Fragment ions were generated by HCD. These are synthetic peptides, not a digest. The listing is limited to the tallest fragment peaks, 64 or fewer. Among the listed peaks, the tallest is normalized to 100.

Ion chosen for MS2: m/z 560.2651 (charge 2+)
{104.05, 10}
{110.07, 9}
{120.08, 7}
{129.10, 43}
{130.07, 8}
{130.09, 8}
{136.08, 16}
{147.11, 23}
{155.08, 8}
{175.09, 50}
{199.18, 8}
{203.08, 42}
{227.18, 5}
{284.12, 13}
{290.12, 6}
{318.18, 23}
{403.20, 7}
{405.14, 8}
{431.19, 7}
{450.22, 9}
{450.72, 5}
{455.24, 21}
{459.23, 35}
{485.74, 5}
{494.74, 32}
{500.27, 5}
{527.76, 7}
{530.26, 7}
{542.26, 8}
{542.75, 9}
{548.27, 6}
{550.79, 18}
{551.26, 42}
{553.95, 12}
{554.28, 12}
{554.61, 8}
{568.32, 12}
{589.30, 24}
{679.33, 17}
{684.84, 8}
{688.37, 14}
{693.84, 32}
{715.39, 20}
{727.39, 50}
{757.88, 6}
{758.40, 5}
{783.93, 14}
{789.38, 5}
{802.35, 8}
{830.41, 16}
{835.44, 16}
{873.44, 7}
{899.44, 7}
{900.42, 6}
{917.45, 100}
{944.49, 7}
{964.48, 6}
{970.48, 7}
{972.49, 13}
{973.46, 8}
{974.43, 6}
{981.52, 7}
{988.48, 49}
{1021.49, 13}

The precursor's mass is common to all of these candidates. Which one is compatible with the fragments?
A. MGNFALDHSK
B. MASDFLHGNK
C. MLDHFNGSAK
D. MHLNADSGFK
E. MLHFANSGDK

Option B. The b and y ions that match come to 3 for A, 14 for B, 3 for C, 3 for D and 3 for E.

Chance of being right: 0.99
Assigned peaks: {"y1": 147.11, "y3": 318.18, "y4": 455.24, "y5": 568.32, "y6": 715.39, "y7": 830.41, "y8": 917.45, "y8++": 459.23, "y9": 988.48, "y9++": 494.74, "b2": 203.08, "b3": 290.12, "b4": 405.14, "b7": 802.35, "y1-H2O": 129.10, "y1-NH3": 130.09, "y8-H2O": 899.44, "y8-NH3": 900.42, "y8-H2O++": 450.22, "y8-NH3++": 450.72, "y9-H2O": 970.48, "y9-H2O++": 485.74, "a2": 175.09, "parent-H2O++": 551.26, "immonium M": 104.05, "immonium H": 110.07, "immonium F": 120.08}